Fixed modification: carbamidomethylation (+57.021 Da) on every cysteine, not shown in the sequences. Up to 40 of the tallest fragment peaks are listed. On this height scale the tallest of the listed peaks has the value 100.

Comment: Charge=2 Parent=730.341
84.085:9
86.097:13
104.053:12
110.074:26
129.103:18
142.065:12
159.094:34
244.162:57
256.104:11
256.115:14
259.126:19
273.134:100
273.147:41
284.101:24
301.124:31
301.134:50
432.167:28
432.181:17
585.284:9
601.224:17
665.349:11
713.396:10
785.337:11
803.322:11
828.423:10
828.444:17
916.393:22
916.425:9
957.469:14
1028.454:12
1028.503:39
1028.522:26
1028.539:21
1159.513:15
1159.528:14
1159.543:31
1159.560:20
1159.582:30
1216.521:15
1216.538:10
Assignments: Imm-L/I (86.10), Imm-M (104.05), Imm-H (110.07), y1-H2O (129.10), Imm-W (159.09), y2 (244.16), a2 (273.13), b2-NH3 (284.10), b2 (301.13), b3 (432.17), y7 (828.44), y8 (957.47), y9 (1028.52), y10 (1159.56), b10 (1216.52)
Ranked matches:
- NWMAEYHNGLPK (0.90)
Modified residues: none | Molecular formula: C66H94N18O18S | Share of listed intensity explained: 51% | Bonds covered: 5 of 11 | Measured neutral mass: 1458.667 Da

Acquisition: Species: Streptomyces globisporus. Streptomyces isolates from the rhizosphere of wild medicinal plants are screened for novel bioactive compounds, with shotgun proteomics used to support discovery and characterization. Isolates were grown in ISP-4 broth for three days and their intracellular proteins were profiled. Conditions of this sample: material: mycelium; setting: rhizosphere isolate of wild medicinal plants; medium: ISP-4 broth; time: 3 days growth; extract: intracellular proteins, tryptic digest. The proteins were cleaved with trypsin. Analysis was carried out on TripleTOF 5600.